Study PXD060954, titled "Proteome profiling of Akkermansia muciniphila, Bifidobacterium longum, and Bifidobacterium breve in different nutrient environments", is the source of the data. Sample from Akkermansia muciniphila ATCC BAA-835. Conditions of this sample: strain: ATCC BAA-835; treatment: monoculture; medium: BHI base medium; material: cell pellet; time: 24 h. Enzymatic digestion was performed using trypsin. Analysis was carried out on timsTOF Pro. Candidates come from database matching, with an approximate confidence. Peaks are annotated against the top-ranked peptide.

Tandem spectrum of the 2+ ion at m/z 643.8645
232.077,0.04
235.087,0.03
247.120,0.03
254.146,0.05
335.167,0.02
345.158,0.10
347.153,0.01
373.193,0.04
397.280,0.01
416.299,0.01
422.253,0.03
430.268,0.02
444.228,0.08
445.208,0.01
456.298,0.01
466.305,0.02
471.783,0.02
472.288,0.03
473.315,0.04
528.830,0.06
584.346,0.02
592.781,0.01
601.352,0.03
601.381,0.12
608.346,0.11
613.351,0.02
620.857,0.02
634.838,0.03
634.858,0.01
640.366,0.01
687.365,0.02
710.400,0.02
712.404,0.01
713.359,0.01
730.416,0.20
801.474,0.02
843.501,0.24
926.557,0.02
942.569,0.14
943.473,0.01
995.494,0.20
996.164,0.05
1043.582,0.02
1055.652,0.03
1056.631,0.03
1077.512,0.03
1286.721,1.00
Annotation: y3 +LKR (416.299); y4 +G (473.315); y5 +Q (601.381); y6 +E (730.416); y7 +L (843.501); y7^2 (422.253); y8 +V (942.569); y8^2 (471.783); y9 +I (1055.652); y10^2 +C(cam) (608.346); b2 +AC(cam) (232.077); b3 +I (345.158); b4 +V (444.228); y4-NH3 (456.298); y5-NH3 (584.346); y6-H2O (712.404); parent-H2O^2 (634.858); parent (1286.721)
Peptide: AC(cam)IVLEQGLKR (very strong)
Elemental formula: C55H99N17O16S
Calculated monoisotopic mass: 1285.7176 Da
Mass error: -2.5 ppm
Precursor neutral mass: 1285.714 Da